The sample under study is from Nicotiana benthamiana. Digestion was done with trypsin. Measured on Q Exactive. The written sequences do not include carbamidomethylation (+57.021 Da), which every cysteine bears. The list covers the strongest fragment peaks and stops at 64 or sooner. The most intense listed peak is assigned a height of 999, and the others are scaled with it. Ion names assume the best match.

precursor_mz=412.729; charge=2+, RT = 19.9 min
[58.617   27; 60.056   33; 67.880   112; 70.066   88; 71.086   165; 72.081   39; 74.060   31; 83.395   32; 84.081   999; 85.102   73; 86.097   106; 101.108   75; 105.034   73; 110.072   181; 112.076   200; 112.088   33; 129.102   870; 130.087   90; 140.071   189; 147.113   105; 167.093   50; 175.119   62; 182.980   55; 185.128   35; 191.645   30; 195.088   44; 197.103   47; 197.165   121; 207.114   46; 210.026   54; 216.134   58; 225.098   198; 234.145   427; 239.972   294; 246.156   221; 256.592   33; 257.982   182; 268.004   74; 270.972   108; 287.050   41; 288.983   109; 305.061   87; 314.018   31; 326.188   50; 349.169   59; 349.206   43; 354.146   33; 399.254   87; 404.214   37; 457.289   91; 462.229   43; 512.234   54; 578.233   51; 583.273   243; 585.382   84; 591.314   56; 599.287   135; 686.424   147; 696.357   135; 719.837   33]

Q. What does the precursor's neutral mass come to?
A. Subtract 1.00728 from the m/z and multiply the result by 2: 823.443 Da.

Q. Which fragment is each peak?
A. y1+ +K at 147.11; y2+ +S at 234.15; y3+ +D at 349.17; y4+ +Y at 512.23; y5+ +A at 583.27; y6+ +I at 696.36; b5+ at 591.31; y1-H2O+ at 129.10; y1-NH3+ at 130.09; y2-H2O+ at 216.13; a1+ at 101.11; precursor-NH3++ at 404.21; imm(K-NH3) at 84.08; imm(L/I) at 86.10

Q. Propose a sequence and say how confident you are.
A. KIAYDSK
Reliability: confident, 99%
Alternatives: none found

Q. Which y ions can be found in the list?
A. y1, y2, y3, y4, y5 and y6.

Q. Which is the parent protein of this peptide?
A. 60S acidic ribosomal protein P0 (LOC104238905, A0A1U7XYU9, Nicotiana sylvestris), residues 11 to 17; the same sequence is also encoded elsewhere (other genes: 2).